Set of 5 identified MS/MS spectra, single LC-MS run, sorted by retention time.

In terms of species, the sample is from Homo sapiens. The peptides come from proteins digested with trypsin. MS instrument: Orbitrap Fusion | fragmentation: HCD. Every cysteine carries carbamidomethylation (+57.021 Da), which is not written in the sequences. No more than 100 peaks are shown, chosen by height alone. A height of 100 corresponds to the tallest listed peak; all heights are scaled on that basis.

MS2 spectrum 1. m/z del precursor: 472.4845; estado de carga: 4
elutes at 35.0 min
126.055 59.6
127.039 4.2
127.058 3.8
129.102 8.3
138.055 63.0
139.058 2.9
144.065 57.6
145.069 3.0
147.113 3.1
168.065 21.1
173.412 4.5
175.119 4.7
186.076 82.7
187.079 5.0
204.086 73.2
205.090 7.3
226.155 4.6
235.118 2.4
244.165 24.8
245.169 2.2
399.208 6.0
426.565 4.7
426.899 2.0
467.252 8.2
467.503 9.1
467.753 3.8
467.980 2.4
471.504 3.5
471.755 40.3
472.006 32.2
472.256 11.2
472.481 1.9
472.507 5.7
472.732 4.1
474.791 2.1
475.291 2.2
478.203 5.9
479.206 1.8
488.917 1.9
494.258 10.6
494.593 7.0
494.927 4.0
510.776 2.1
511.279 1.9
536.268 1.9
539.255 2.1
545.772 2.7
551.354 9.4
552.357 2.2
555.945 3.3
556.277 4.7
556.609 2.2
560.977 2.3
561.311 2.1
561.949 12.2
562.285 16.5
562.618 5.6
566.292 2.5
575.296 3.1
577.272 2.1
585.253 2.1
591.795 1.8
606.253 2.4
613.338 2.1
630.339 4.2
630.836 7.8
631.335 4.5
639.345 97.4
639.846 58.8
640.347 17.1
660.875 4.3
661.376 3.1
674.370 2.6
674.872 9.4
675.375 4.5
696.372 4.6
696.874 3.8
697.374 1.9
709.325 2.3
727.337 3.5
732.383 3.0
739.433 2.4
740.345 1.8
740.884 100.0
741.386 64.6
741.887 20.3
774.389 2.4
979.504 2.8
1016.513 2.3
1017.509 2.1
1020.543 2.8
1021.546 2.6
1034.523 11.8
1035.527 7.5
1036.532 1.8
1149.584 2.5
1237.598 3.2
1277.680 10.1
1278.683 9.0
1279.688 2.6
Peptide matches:
1) KESGHSTPPLPK plus O-linked sugar of composition HexNAc3 (+609.238 Da), site not determined: highly likely
Peak labels:
mz,ion
129.102,y1-H2O
138.055,ox HexNAc fragment
139.058,ox HexNAc fragment iso1
144.065,ox HexNAc fragment
145.069,ox HexNAc fragment iso1
147.113,y1
168.065,ox HexNAc-2H2O
186.076,ox HexNAc-H2O
187.079,ox HexNAc-H2O iso1
204.086,ox HexNAc
205.090,ox HexNAc iso1
226.155,y2-H2O
244.165,y2
245.169,y2 iso1
426.565,Y0³⁺
426.899,Y0³⁺ iso1
472.481,prec⁴⁺
472.732,prec⁴⁺ iso1
494.258,Y1³⁺
494.593,Y1³⁺ iso1
494.927,Y1³⁺ iso2
510.776,y10²⁺
511.279,y10²⁺ iso1
539.255,b5
551.354,y5
552.357,y5 iso1
566.292,b11²⁺
575.296,y11²⁺
639.345,Y0²⁺
639.846,Y0²⁺ iso1
640.347,Y0²⁺ iso2
709.325,b7-H2O
727.337,b7
739.433,y7
740.884,Y1²⁺
741.386,Y1²⁺ iso1
741.887,Y1²⁺ iso2
1016.513,b10-H2O
1017.509,b10-H2O iso1
1020.543,y10
1021.546,y10 iso1
1034.523,b10
1035.527,b10 iso1
1036.532,b10 iso2
1149.584,y11
1277.680,Y0
1278.683,Y0 iso1
1279.688,Y0 iso2

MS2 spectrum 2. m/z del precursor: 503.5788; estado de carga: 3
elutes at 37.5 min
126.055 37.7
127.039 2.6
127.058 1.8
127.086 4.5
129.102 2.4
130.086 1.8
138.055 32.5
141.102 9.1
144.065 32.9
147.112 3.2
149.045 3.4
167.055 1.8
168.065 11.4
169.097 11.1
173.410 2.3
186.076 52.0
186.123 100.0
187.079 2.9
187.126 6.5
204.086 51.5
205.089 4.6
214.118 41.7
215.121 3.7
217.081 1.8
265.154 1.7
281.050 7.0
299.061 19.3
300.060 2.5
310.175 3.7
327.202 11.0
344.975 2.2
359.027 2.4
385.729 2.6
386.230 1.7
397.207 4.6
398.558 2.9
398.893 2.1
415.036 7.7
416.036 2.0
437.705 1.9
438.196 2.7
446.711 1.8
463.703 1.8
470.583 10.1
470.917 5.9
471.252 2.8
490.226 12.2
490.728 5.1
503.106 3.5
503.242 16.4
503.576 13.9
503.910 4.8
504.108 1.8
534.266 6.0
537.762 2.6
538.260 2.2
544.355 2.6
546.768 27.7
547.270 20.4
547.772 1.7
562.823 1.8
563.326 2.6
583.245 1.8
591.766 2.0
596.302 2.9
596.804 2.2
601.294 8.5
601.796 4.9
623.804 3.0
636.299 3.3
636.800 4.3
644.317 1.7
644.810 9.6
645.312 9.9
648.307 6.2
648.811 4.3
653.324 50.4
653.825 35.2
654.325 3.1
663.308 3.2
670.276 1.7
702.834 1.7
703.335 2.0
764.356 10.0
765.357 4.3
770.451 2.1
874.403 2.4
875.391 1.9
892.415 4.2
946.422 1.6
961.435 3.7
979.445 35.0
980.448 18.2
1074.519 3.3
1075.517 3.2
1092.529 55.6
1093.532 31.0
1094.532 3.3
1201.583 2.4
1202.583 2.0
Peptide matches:
1) NVISQTEHSYK with O-linked sugar of composition HexNAc1 (+203.079 Da); the site is not settled: highly likely
Peak labels:
mz,ion
129.102,y1-H2O
130.086,y1-NH3
138.055,ox HexNAc fragment
144.065,ox HexNAc fragment
147.112,y1
168.065,ox HexNAc-2H2O
186.076,ox HexNAc-H2O
186.123,a2
187.079,ox HexNAc-H2O iso1
187.126,a2 iso1
204.086,ox HexNAc
205.089,ox HexNAc iso1
214.118,b2
215.121,b2 iso1
310.175,y2
327.202,b3
397.207,y3
437.705,y7-H2O²⁺
438.196,y7-NH3²⁺
446.711,y7²⁺
490.226,y8²⁺
490.728,y8²⁺ iso1
503.576,prec³⁺
503.910,prec³⁺ iso1
534.266,y4
537.762,y9-H2O²⁺
538.260,y9-H2O²⁺ iso1
546.768,y9²⁺
547.270,y9²⁺ iso1
547.772,y9²⁺ iso2
596.302,y10²⁺
596.804,y10²⁺ iso1
653.324,Y0²⁺
653.825,Y0²⁺ iso1
654.325,Y0²⁺ iso2
663.308,y5
764.356,y6
765.357,y6 iso1
874.403,y7-H2O
875.391,y7-NH3
892.415,y7
961.435,y8-H2O
979.445,y8
980.448,y8 iso1
1074.519,y9-H2O
1075.517,y9-H2O iso1
1092.529,y9
1093.532,y9 iso1
1094.532,y9 iso2

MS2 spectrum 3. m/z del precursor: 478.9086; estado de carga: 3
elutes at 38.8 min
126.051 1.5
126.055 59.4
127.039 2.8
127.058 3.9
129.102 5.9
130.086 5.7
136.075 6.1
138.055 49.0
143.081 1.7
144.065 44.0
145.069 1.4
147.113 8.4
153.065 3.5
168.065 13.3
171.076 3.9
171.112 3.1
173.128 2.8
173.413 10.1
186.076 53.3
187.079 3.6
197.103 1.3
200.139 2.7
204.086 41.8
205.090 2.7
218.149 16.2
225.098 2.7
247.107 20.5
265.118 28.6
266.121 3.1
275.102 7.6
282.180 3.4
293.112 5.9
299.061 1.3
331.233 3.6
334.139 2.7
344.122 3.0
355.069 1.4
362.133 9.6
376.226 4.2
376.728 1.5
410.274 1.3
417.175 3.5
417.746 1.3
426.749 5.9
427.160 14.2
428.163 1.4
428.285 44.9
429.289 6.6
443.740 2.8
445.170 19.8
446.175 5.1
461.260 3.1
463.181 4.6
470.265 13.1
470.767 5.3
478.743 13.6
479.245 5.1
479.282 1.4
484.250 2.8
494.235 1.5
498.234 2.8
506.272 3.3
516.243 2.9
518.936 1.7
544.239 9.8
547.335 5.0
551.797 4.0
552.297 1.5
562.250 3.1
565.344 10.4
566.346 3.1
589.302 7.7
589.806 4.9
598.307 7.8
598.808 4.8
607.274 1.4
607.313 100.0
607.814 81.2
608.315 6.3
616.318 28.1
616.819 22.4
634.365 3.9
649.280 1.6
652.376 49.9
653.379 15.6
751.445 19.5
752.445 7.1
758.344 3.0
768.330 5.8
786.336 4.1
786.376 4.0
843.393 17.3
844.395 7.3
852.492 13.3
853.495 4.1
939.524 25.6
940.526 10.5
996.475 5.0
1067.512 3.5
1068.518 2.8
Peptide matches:
1) EYSTVSHPIAK with O-linked sugar of composition HexNAc1 (+203.079 Da) (unlocalised): highly likely
Peak labels:
mz,ion
129.102,y1-H2O
130.086,y1-NH3
136.075,imm. Y
138.055,ox HexNAc fragment
144.065,ox HexNAc fragment
145.069,ox HexNAc fragment iso1
147.113,y1
168.065,ox HexNAc-2H2O
186.076,ox HexNAc-H2O
187.079,ox HexNAc-H2O iso1
197.103,internal SH-CO
200.139,y2-H2O
204.086,ox HexNAc
205.090,ox HexNAc iso1
218.149,y2
225.098,internal SH
265.118,a2
266.121,a2 iso1
275.102,b2-H2O
282.180,internal PIA
293.112,b2
331.233,y3
362.133,b3-H2O
376.226,y7²⁺
376.728,y7²⁺ iso1
410.274,y4-H2O
417.746,y8-H2O²⁺
426.749,y8²⁺
428.285,y4
429.289,y4 iso1
461.260,y9-H2O²⁺
463.181,b4-H2O
470.265,y9²⁺
470.767,y9²⁺ iso1
551.797,y10²⁺
552.297,y10²⁺ iso1
562.250,b5-H2O
565.344,y5
566.346,y5 iso1
616.318,Y0²⁺
616.819,Y0²⁺ iso1
634.365,y6-H2O
649.280,b6-H2O
652.376,y6
653.379,y6 iso1
751.445,y7
752.445,y7 iso1
786.336,b7-H2O
852.492,y8
853.495,y8 iso1
939.524,y9
940.526,y9 iso1
996.475,b9-H2O
1067.512,b10-H2O
1068.518,b10-H2O iso1

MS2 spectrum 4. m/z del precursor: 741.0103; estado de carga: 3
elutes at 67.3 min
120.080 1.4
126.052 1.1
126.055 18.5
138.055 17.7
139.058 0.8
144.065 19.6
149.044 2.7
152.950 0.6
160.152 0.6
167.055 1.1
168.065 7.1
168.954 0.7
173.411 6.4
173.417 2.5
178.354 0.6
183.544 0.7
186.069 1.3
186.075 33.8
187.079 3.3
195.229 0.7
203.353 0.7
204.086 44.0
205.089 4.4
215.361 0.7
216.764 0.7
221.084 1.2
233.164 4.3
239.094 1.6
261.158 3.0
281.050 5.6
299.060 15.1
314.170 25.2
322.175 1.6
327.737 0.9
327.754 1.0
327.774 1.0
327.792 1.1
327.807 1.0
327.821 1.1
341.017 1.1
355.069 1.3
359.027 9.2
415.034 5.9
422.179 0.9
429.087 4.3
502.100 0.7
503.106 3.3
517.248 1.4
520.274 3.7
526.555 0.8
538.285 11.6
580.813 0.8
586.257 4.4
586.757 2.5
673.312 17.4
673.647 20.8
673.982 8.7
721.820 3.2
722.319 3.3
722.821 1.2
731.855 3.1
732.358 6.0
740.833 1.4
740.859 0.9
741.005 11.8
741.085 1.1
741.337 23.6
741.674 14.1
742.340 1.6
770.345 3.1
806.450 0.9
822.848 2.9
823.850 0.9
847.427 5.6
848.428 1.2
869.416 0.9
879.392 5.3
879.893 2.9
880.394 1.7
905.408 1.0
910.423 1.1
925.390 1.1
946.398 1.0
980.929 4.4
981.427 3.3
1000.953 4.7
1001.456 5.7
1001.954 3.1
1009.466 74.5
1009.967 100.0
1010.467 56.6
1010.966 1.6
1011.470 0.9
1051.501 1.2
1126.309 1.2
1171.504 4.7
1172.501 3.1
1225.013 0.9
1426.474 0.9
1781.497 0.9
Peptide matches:
1) FLISDRDPQCNLHCSR with O-linked sugar of composition HexNAc1 (+203.079 Da) (unlocalised): highly likely
Peak labels:
mz,ion
120.080,imm. F
138.055,ox HexNAc fragment
139.058,ox HexNAc fragment iso1
144.065,ox HexNAc fragment
168.065,ox HexNAc-2H2O
186.075,ox HexNAc-H2O
187.079,ox HexNAc-H2O iso1
204.086,ox HexNAc
205.089,ox HexNAc iso1
233.164,a2
261.158,b2
422.179,y3
586.257,y9²⁺
586.757,y9²⁺ iso1
673.312,Y0³⁺
673.647,Y0³⁺ iso1
673.982,Y0³⁺ iso2
721.820,y11²⁺
722.319,y11²⁺ iso1
722.821,y11²⁺ iso2
741.005,prec³⁺
741.337,prec³⁺ iso1
741.674,prec³⁺ iso2
822.848,y13²⁺
847.427,b7
848.428,b7 iso1
879.392,y14²⁺
879.893,y14²⁺ iso1
880.394,y14²⁺ iso2
946.398,y7
1009.466,Y0²⁺
1009.967,Y0²⁺ iso1
1010.467,Y0²⁺ iso2
1010.966,Y0²⁺ iso3
1171.504,y9
1172.501,y9 iso1

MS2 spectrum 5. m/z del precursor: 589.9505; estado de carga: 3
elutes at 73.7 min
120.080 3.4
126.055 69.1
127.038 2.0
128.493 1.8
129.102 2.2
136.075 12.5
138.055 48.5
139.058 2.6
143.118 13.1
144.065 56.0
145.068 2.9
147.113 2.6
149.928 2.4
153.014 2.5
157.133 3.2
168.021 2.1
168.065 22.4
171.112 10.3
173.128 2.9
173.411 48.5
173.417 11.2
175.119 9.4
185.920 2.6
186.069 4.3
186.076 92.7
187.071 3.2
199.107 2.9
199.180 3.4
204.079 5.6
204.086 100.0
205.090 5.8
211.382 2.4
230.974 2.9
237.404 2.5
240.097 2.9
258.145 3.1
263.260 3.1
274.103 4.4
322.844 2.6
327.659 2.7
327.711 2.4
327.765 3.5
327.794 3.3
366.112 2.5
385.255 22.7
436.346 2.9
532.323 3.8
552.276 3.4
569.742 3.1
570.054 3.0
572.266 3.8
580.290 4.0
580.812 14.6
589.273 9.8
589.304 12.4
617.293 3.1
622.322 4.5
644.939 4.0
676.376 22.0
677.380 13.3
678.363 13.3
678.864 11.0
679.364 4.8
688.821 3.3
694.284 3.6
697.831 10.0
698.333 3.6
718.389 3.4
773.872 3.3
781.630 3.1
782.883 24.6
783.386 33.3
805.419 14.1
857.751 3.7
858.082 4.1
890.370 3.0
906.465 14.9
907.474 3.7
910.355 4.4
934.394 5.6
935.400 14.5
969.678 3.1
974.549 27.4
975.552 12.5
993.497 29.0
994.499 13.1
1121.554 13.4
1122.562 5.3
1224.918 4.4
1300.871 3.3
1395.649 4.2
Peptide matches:
1) GISGEQSTEGSFPLR and O-linked sugar of composition HexNAc1 (+203.079 Da), position not fixed by the fragments: highly likely
Peak labels:
mz,ion
120.080,imm. F
138.055,ox HexNAc fragment
139.058,ox HexNAc fragment iso1
143.118,a2
144.065,ox HexNAc fragment
145.068,ox HexNAc fragment iso1
168.065,ox HexNAc-2H2O
171.112,b2
175.119,y1
186.076,ox HexNAc-H2O
187.071,internal GE
204.086,ox HexNAc
205.090,ox HexNAc iso1
258.145,b3
274.103,internal SGE
385.255,y3
532.323,y4
552.276,y10-H2O²⁺
572.266,b6
617.293,y11-NH3²⁺
676.376,y6
677.380,y6 iso1
688.821,y13-H2O²⁺
697.831,y13²⁺
698.333,y13²⁺ iso1
782.883,Y0²⁺
783.386,Y0²⁺ iso1
805.419,y7
906.465,y8
907.474,y8 iso1
993.497,y9
994.499,y9 iso1
1121.554,y10
1122.562,y10 iso1